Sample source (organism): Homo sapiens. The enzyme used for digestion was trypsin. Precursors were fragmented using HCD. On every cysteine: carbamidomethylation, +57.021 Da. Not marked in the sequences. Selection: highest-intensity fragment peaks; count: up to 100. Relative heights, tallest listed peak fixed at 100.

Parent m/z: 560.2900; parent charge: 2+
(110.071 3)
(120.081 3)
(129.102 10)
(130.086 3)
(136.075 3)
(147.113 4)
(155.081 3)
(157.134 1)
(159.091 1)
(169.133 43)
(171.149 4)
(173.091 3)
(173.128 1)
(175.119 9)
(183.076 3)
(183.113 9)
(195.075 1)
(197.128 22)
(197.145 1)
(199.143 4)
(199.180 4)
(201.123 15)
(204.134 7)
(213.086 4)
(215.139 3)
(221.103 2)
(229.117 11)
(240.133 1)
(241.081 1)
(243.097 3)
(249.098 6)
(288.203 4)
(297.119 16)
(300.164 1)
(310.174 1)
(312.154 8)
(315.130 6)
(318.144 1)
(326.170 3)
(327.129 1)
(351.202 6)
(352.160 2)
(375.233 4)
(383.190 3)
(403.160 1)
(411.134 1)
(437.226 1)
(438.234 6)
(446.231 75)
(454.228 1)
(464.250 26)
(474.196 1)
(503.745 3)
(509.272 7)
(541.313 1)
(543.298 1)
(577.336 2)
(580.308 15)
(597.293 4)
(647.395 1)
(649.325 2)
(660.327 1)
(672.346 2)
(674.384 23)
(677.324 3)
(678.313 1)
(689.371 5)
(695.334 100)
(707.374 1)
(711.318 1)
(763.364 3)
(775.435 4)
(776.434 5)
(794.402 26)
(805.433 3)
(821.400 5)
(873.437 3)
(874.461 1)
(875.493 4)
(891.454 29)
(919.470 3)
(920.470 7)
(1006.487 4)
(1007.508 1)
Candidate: LDPVN[+0.9840]AASFGK
Probability: 99%
Modified residues: deamidation on N5; Share of listed intensity explained: 66%; Cleavages seen: 10 of 10; Neutral mass: 1118.565 Da; Order not fixed by the main ion series: none
Fragment assignments: {"120.081": "imm(F)", "129.102": "y1-H2O", "130.086": "y1-NH3", "147.113": "y1", "169.133": "int. PV-CO", "197.128": "int. PV", "201.123": "a2", "204.134": "y2", "213.086": "int. DP", "229.117": "b2", "312.154": "int. DPV", "326.170": "b3", "351.202": "y3", "383.190": "int. PVN[+0.9840]A", "437.226": "y9-H2O 2+", "438.234": "y4", "446.231": "y9 2+", "454.228": "int. PVN[+0.9840]AA", "503.745": "y10 2+", "509.272": "y5", "580.308": "y6", "677.324": "y7-H2O", "678.313": "y7-NH3", "695.334": "y7", "794.402": "y8", "873.437": "y9-H2O", "891.454": "y9", "1006.487": "y10"}